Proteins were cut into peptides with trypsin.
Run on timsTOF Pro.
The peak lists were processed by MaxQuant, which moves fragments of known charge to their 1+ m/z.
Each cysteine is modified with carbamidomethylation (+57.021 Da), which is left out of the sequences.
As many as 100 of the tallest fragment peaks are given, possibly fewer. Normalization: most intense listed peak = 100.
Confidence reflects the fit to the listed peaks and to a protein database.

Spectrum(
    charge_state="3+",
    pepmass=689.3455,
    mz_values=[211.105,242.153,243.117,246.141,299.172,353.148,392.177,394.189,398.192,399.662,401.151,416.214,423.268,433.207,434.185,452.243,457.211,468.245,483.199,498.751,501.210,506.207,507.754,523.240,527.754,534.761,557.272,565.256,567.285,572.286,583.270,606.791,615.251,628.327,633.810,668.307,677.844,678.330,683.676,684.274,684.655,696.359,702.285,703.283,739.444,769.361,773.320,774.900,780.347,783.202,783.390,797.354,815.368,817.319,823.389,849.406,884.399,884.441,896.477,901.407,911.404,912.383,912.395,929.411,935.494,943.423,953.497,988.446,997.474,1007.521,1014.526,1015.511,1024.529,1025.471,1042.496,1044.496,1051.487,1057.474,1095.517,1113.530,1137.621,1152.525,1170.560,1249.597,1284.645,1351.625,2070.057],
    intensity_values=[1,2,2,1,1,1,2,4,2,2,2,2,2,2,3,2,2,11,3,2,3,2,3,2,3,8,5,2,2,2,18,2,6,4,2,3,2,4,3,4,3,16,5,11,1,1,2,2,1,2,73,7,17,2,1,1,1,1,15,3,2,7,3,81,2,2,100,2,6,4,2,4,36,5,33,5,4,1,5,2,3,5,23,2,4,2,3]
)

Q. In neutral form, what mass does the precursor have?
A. In daltons, 2065.015, from (m/z − 1.00728) × 3.

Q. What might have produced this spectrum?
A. FDHTNSLNIAGLSLDFSSK (prob. 99%)

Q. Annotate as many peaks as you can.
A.
  468.25 y4+
  583.27 y5+
  696.36 y6+
  783.39 y7+
  896.48 y8+
  953.50 y9+
  1024.53 y10+
  1137.62 y11+
  501.21 b4+
  615.25 b5+
  702.29 b6+
  815.37 b7+
  929.41 b8+
  1042.50 b9+
  1113.53 b10+
  557.27 b10++
  1170.56 b11+
  565.26 y5-H2O+
  935.49 y9-H2O+
  1007.52 y10-NH3+
  774.90 y15-NH3++
  483.20 b4-H2O+
  684.27 b6-H2O+
  797.35 b7-H2O+
  911.40 b8-H2O+
  912.38 b8-NH3+
  1025.47 b9-NH3+
  1095.52 b10-H2O+
  633.81 b12-NH3++
  683.68 p-NH3+++
  299.17 internal NIA
  416.21 internal TNSL

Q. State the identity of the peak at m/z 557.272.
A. m/z 557.272 is b10++: the first 10 residues (FDHTNSLNIA), charge 2+.